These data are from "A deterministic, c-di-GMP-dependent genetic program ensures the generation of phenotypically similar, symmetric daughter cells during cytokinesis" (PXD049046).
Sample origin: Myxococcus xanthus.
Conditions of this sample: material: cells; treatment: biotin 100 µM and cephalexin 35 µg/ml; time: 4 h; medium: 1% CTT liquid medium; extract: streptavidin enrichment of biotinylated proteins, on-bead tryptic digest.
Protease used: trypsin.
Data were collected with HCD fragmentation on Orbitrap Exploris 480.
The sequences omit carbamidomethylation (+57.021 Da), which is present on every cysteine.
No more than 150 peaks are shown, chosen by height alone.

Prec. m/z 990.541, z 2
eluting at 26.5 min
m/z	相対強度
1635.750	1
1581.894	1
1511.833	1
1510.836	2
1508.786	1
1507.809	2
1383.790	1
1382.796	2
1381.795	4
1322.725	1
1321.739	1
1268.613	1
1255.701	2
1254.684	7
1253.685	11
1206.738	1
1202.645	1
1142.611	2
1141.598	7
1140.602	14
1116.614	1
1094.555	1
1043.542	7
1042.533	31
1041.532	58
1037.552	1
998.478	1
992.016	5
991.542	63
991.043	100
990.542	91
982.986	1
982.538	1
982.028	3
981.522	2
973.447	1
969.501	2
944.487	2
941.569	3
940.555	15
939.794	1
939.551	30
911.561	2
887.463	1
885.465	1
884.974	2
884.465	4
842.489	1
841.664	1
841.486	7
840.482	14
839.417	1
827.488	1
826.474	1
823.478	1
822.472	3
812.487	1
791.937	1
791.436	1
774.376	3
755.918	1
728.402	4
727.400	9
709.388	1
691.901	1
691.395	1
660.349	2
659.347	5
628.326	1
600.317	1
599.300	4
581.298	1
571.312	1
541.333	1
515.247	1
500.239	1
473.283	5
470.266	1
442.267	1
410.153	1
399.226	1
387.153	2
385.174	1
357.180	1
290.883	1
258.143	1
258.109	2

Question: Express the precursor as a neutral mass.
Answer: 1979.067 Da = 2 × (m/z − 1.00728).

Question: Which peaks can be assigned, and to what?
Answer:
ion	m/z
internal GEA	258.109
internal VGEA	357.180
internal GEAE	387.153
b4	399.226
a5	442.267
b5	470.266
y4	473.283
a6	571.312
b6-H2O	581.298
b6	599.300
y6	659.347
y6 13C	660.349
y13 2+	691.395
y13 2+ 13C	691.901
b7-H2O	709.388
b7	727.400
b7 13C	728.402
y14 2+	755.918
y7	774.376
y15 2+	791.436
y15 2+ 13C	791.937
a8	812.487
b8-H2O	822.472
b8-H2O 13C	823.478
b8	840.482
b8 13C	841.486
b8 13C2	842.489
y17 2+	884.465
y17 2+ 13C	884.974
y8	887.463
a9	911.561
b9	939.551
b9 13C	940.555
y9	944.487
prec 2+	990.542
prec 2+ 13C	991.043
prec 2+ 13C2	991.542
y10	1041.532
y10 13C	1042.533
y10 13C2	1043.542
y11	1140.602
y11 13C	1141.598
y11 13C2	1142.611
y12	1253.685
y12 13C	1254.684
b13	1321.739
y13	1381.795
y13 13C	1382.796
y13 13C2	1383.790
b15	1507.809
y14	1510.836
y14 13C	1511.833

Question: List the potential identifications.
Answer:
1. LVGEAEKLVPGIDADNLAR: secure, 99%

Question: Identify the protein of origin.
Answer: FHA domain-containing protein (BHS09_12075, A0AAE6FYI3), residues 361 to 379.

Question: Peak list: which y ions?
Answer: y4, y6, y7, y8, y9, y10, y11, y12, y13, y14, y15 and y17.

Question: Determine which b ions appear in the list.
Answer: b4, b5, b6, b7, b8, b9, b13 and b15.